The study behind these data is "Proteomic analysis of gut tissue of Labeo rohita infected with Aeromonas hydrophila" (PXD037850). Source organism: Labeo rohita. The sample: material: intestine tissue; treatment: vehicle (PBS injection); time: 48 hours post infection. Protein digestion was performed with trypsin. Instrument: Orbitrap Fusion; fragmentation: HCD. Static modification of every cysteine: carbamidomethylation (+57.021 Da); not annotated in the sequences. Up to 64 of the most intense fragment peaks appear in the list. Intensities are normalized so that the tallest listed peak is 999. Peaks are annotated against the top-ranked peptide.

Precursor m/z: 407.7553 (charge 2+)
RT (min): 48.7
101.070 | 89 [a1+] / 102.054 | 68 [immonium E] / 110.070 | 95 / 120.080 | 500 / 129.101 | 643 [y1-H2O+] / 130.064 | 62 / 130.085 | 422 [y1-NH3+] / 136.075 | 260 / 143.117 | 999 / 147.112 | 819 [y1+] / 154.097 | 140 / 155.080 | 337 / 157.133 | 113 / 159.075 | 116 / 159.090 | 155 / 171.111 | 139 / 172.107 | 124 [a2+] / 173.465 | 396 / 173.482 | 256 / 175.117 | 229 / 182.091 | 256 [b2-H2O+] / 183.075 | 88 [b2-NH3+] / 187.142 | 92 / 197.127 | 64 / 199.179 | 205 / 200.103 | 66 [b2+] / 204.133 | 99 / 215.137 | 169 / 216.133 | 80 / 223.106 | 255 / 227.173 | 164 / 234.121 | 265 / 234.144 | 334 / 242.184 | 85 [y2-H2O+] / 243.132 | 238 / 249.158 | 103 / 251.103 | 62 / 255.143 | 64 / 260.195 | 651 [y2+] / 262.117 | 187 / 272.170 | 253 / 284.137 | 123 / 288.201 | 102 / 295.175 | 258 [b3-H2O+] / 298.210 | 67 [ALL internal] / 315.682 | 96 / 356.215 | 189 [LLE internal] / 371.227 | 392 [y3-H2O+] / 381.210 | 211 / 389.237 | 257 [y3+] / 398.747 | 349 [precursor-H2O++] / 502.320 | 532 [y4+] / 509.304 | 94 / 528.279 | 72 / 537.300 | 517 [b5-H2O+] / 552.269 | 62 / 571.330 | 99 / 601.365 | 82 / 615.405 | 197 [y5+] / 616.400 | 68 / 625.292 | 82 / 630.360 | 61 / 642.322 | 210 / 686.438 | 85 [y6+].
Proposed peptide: QALLEIK - 0.99
PTMs: none; Elemental formula: C37H67N9O11; Backbone bonds with an ion: 6 of 6; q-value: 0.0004; Protein: Dimethylglycine mitochondrial (ROHU_035421, A0A498MPE4); Residues: 784-790; Observed mass: 813.496 Da